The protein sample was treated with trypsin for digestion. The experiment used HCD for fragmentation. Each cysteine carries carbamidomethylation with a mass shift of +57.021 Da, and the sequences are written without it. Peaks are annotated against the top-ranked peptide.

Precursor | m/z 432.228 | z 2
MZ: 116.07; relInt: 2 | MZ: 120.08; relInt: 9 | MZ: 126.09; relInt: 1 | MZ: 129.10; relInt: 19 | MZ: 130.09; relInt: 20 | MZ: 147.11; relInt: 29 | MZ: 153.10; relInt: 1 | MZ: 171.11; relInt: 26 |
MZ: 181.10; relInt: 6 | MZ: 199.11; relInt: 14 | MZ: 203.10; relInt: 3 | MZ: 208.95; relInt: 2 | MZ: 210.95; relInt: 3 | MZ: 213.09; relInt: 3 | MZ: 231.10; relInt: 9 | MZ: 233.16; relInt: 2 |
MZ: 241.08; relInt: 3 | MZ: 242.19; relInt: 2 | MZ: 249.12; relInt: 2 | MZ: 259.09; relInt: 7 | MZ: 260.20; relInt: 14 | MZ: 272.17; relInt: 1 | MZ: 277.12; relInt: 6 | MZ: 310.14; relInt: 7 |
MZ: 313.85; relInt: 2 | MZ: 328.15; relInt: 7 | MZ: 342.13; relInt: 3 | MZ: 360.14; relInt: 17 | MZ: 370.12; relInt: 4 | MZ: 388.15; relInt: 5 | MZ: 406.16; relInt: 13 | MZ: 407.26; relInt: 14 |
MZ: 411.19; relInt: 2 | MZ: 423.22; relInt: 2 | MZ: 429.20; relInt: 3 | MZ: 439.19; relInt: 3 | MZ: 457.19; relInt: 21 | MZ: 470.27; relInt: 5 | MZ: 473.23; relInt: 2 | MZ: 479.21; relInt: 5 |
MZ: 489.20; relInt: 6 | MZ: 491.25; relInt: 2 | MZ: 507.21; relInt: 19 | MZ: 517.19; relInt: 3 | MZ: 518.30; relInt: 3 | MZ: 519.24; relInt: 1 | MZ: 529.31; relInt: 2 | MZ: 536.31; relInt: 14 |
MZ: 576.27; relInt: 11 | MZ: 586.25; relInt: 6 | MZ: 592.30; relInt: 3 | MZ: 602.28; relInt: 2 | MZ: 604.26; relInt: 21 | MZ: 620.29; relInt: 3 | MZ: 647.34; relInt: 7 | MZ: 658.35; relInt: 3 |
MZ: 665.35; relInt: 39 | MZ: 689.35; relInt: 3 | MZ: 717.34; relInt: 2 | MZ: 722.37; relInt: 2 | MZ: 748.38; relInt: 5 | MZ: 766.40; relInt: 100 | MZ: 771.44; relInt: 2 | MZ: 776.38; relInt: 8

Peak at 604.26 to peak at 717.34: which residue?
The interval measures 113.08 and matches leucine or isoleucine (L/I), residue mass 113.08.

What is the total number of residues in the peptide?
7 residues.

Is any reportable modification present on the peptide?
Nope.

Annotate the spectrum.
147.11 is y1+ +K; 260.20 is y2+ +I; 407.26 is y3+ +F; 536.31 is y4+ +E; 665.35 is y5+ +E; 766.40 is y6+ +T; 199.11 is b2+ +PT; 328.15 is b3+ +E; 457.19 is b4+ +E; 604.26 is b5+ +F; 717.34 is b6+ +I; 129.10 is y1-H2O+; 130.09 is y1-NH3+; 242.19 is y2-H2O+; 518.30 is y4-H2O+; 647.34 is y5-H2O+; 748.38 is y6-H2O+; 181.10 is b2-H2O+; 310.14 is b3-H2O+; 439.19 is b4-H2O+; 586.25 is b5-H2O+; 171.11 is a2+; 429.20 is a4+; 576.27 is a5+; 689.35 is a6+; 423.22 is precursor-H2O++; 203.10 is int TE-CO; 213.09 is int TE-H2O; 231.10 is int TE; 241.08 is int EE-H2O; 249.12 is int EF-CO; 259.09 is int EE; 277.12 is int EF; 342.13 is int TEE-H2O; 360.14 is int TEE; 388.15 is int EEF-H2O; 406.16 is int EEF; 507.21 is int TEEF; 519.24 is int EEFI; 120.08 is imm(F)

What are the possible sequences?
PTEEFIK (confidence 99%)

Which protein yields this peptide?
Protein phosphatase 1 regulatory subunit 14C (PPP1R14C, Q8TAE6), residues 139 to 145.

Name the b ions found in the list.
b2, b3, b4, b5 and b6.

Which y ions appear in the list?
y1, y2, y3, y4, y5 and y6.